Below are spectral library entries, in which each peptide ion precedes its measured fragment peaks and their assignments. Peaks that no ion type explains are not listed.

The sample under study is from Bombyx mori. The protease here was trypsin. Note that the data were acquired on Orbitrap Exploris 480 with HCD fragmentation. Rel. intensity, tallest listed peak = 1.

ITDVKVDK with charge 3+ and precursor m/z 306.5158
m/z: 129.103 | I: 1.00 [y(1)-H2O] / m/z: 130.087 | I: 0.26 [y(1)-NH3]
m/z: 147.113 | I: 0.38 [y(1)] / m/z: 187.145 | I: 0.08 [a(2)]
m/z: 189.088 | I: 0.23 [internal TD-CO] / m/z: 197.129 | I: 0.06 [b(2)-H2O]
m/z: 217.082 | I: 0.42 [internal TD] / m/z: 228.172 | I: 0.14 [internal VK]
m/z: 244.130 | I: 0.05 [y(2)-H2O] / m/z: 262.141 | I: 0.30 [y(2)]
m/z: 294.690 | I: 0.33 [y(5)(2+)] / m/z: 327.241 | I: 0.06 [internal VKV]
m/z: 343.198 | I: 0.15 [y(3)-H2O] / m/z: 352.205 | I: 0.12 [y(6)(2+)]
m/z: 361.209 | I: 0.46 [y(3)] / m/z: 393.723 | I: 0.08 [y(7)-H2O(2+)]
m/z: 402.729 | I: 0.26 [y(7)(2+)] / m/z: 442.269 | I: 0.19 [internal DVKV]
m/z: 471.296 | I: 0.08 [y(4)-H2O] / m/z: 489.304 | I: 0.40 [y(4)]
m/z: 570.368 | I: 0.05 [y(5)-H2O] / m/z: 588.373 | I: 0.38 [y(5)]
m/z: 703.402 | I: 0.20 [y(6)]
Posterior probability: 99%

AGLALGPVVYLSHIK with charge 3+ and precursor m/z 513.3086
m/z: 242.151 | I: 0.70 [b(3)] / m/z: 254.151 | I: 0.36 [internal GPV]
m/z: 260.198 | I: 0.21 [y(2)] / m/z: 268.166 | I: 0.33 [internal LGP]
m/z: 313.190 | I: 0.17 [b(4)] / m/z: 338.183 | I: 0.20 [internal LSH]
m/z: 367.237 | I: 0.25 [internal LGPV] / m/z: 397.258 | I: 0.16 [y(3)]
m/z: 484.291 | I: 0.42 [y(4)] / m/z: 528.318 | I: 0.25 [y(9)(2+)]
m/z: 556.828 | I: 0.18 [y(10)(2+)] / m/z: 597.375 | I: 0.36 [y(5)]
m/z: 760.437 | I: 1.00 [y(6)] / m/z: 859.507 | I: 0.79 [y(7)]
m/z: 958.577 | I: 0.24 [y(8)] / m/z: 1055.627 | I: 0.18 [y(9)]
m/z: 1112.651 | I: 0.29 [y(10)]
Posterior probability: 99%

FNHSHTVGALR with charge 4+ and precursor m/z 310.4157
m/z: 158.093 | I: 0.14 [y(1)-NH3] / m/z: 175.120 | I: 1.00 [y(1)]
m/z: 288.204 | I: 0.51 [y(2)] / m/z: 312.137 | I: 0.12 [b(5)(2+)]
m/z: 359.242 | I: 0.13 [y(3)] / m/z: 362.664 | I: 0.16 [b(6)(2+)]
m/z: 416.263 | I: 0.40 [y(4)]
Posterior probability: 99%

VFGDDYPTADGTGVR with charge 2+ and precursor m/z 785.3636
m/z: 175.120 | I: 0.05 [y(1)] / m/z: 219.150 | I: 0.32 [a(2)]
m/z: 247.145 | I: 0.12 [b(2)] / m/z: 251.103 | I: 0.03 [internal DY-CO]
m/z: 279.098 | I: 0.03 [internal DY] / m/z: 288.083 | I: 0.06 [internal GDD]
m/z: 304.166 | I: 0.02 [b(3)] / m/z: 320.125 | I: 0.06 [internal FGD]
m/z: 435.152 | I: 0.10 [internal FGDD] / m/z: 437.226 | I: 0.07 [y(9)(2+)]
m/z: 451.146 | I: 0.02 [internal GDDY] / m/z: 489.279 | I: 0.24 [y(5)]
m/z: 534.219 | I: 0.03 [b(5)] / m/z: 604.307 | I: 0.06 [y(6)]
m/z: 675.344 | I: 0.05 [y(7)] / m/z: 776.390 | I: 0.10 [y(8)]
m/z: 855.436 | I: 0.04 [y(9)-H2O] / m/z: 856.421 | I: 0.03 [y(9)-NH3]
m/z: 873.445 | I: 1.00 [y(9)] / m/z: 1036.508 | I: 0.19 [y(10)]
m/z: 1151.535 | I: 0.11 [y(11)] / m/z: 1266.562 | I: 0.05 [y(12)]
m/z: 1323.584 | I: 0.30 [y(13)] / m/z: 1470.655 | I: 0.03 [y(14)]
Posterior probability: 99%

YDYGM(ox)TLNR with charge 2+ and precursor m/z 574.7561
m/z: 136.076 | I: 1.00 [Imm-Y] / m/z: 175.119 | I: 0.18 [y(1)]
m/z: 251.103 | I: 0.17 [a(2)] / m/z: 279.098 | I: 0.14 [b(2)]
m/z: 503.300 | I: 0.14 [y(4)] / m/z: 643.354 | I: 0.22 [y(6)-CH4SO]
m/z: 650.333 | I: 0.05 [y(5)] / m/z: 707.352 | I: 0.19 [y(6)]
m/z: 806.418 | I: 0.21 [y(7)-CH4SO] / m/z: 870.416 | I: 0.10 [y(7)]
m/z: 921.443 | I: 0.15 [y(8)-CH4SO] / m/z: 985.444 | I: 0.09 [y(8)]
Posterior probability: 99%

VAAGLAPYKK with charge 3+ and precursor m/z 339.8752
m/z: 115.087 | I: 0.51 [internal AA-CO] / m/z: 129.066 | I: 0.08 [internal AG]
m/z: 129.103 | I: 0.78 [y(1)-H2O] / m/z: 130.087 | I: 0.17 [y(1)-NH3]
m/z: 136.076 | I: 0.58 [Imm-Y] / m/z: 143.082 | I: 0.38 [internal AA]
m/z: 143.118 | I: 0.93 [a(2)] / m/z: 147.113 | I: 0.28 [y(1)]
m/z: 171.113 | I: 0.52 [b(2)] / m/z: 200.104 | I: 0.26 [internal AAG]
m/z: 233.129 | I: 0.22 [internal PY-CO] / m/z: 242.150 | I: 0.38 [b(3)]
m/z: 257.197 | I: 0.09 [y(2)-H2O] / m/z: 261.124 | I: 0.22 [internal PY]
m/z: 268.166 | I: 0.28 [y(4)(2+)] / m/z: 275.208 | I: 0.35 [y(2)]
m/z: 292.166 | I: 0.20 [internal YK] / m/z: 299.171 | I: 0.09 [b(4)]
m/z: 303.685 | I: 0.09 [y(5)(2+)] / m/z: 313.188 | I: 0.17 [internal AAGL]
m/z: 388.738 | I: 0.12 [y(7)(2+)] / m/z: 389.219 | I: 0.30 [internal PYK]
m/z: 424.256 | I: 0.09 [y(8)(2+)] / m/z: 438.273 | I: 0.17 [y(3)]
m/z: 460.258 | I: 0.07 [internal APYK] / m/z: 535.325 | I: 1.00 [y(4)]
m/z: 606.363 | I: 0.59 [y(5)] / m/z: 719.447 | I: 0.11 [y(6)]
m/z: 776.468 | I: 0.44 [y(7)]
Posterior probability: 99%